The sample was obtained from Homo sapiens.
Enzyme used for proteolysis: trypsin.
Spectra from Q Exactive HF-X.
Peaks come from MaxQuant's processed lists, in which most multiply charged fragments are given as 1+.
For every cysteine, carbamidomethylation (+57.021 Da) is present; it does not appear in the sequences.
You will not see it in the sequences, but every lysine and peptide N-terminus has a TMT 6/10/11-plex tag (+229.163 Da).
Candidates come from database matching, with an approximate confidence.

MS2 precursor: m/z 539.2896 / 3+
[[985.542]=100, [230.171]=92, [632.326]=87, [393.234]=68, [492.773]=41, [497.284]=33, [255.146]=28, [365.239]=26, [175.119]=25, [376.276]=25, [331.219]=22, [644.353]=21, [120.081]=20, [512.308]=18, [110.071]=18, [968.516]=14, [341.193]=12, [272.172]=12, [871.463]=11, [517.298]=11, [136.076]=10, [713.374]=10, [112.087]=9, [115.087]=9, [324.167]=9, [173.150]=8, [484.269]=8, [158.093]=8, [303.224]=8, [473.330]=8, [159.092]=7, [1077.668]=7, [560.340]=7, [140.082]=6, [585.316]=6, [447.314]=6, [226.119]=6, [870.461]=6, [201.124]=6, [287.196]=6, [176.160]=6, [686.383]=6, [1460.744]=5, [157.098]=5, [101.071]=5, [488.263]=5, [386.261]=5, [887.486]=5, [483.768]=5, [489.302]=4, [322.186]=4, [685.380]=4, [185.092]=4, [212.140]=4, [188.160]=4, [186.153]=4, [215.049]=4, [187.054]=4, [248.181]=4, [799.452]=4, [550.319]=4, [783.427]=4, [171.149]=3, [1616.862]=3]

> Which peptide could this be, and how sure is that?
TWDPSRFPQPR [very strong, 99%]

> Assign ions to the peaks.
y1 = 175.119 | y2 = 272.172 | y4 = 497.284 | y5 = 644.353 | y7 = 887.486 | y8++ = 492.773 | b1 = 331.219 | b2 = 517.298 | b3 = 632.326 | y1-NH3 = 158.093 | y2-NH3 = 255.146 | y6-NH3 = 783.427 | y7-NH3 = 870.461 | y8-H2O++ = 483.768 | a1 = 303.224 | a2 = 489.302 | internal PSR = 341.193 | internal PSRF = 488.263 | internal PSRFP = 585.316 | internal PSRFPQ = 713.374 | Q immonium = 101.071 | R-NH3 immonium = 112.087 | F immonium = 120.081 | W immonium = 159.092 | whole tag = 230.171

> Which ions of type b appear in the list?
b1, b2 and b3.

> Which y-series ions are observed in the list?
y1, y2, y4, y5, y7 and y8.

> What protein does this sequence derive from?
Neutral alpha-glucosidase AB (GANAB, Q14697), residues 440 to 450.